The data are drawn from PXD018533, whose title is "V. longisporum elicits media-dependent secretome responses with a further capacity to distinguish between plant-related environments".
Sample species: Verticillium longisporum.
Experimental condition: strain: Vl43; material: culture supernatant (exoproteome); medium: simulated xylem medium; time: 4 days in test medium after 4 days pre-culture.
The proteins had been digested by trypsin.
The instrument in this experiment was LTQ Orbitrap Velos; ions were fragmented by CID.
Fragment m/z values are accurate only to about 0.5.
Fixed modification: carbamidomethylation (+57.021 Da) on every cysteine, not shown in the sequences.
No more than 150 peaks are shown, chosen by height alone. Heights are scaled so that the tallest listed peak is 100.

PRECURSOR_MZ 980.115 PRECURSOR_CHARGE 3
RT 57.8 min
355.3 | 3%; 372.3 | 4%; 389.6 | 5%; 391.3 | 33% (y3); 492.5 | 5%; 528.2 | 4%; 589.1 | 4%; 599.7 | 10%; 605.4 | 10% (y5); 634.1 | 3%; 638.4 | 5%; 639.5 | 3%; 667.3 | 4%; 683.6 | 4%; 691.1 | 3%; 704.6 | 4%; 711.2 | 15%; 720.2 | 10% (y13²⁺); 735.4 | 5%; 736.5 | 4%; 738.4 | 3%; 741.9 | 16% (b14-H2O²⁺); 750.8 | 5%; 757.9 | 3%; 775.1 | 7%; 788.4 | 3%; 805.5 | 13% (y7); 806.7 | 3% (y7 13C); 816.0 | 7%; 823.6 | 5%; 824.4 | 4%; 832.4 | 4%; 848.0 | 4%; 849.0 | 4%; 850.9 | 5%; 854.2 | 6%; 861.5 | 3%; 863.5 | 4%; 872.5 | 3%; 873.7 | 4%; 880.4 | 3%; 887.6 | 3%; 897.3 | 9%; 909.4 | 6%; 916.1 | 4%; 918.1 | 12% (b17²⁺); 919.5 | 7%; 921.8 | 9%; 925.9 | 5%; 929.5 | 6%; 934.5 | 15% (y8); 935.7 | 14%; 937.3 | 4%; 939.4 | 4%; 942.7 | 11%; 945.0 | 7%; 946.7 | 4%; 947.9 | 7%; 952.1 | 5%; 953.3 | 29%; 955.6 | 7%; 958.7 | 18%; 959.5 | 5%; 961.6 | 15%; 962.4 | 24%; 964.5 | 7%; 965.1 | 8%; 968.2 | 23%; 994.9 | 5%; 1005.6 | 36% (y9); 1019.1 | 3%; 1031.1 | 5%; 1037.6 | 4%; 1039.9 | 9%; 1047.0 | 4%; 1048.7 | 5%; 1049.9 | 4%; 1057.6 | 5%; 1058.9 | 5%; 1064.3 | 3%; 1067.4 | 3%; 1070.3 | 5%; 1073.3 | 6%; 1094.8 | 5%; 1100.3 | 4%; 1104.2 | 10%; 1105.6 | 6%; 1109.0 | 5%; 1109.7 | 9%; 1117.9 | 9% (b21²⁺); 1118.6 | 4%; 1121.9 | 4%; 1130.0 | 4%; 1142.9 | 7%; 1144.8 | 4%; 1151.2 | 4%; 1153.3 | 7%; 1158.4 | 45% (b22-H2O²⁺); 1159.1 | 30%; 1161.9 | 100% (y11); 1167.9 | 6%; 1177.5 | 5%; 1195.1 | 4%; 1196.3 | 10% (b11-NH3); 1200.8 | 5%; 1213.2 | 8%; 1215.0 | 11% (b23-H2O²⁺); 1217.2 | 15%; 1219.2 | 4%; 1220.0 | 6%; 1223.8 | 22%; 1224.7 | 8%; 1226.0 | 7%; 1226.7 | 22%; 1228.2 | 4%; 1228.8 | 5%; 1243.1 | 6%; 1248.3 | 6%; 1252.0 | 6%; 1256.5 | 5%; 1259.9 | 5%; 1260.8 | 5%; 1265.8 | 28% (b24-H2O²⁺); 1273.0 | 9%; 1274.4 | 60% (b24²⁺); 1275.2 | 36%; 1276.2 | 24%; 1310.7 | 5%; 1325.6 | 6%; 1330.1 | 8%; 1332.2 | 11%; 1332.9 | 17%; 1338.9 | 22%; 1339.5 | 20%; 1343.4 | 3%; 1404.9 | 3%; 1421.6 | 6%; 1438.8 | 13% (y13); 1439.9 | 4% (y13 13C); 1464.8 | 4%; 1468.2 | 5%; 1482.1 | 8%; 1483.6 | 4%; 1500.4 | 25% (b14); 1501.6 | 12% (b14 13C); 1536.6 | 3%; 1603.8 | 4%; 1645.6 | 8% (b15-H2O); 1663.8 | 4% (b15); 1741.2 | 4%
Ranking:
  SACFGDGEQTCSTVYNGVAETVLTFPK (confidence 0.99)
Modified residues: only the fixed ones | Elemental formula: C126H192N32O45S2 | Cleavages seen: 10 of 26 | Precursor neutral mass: 2937.323 Da | Residues whose order the peaks leave open: S1-V14, L23-T24, F25-K27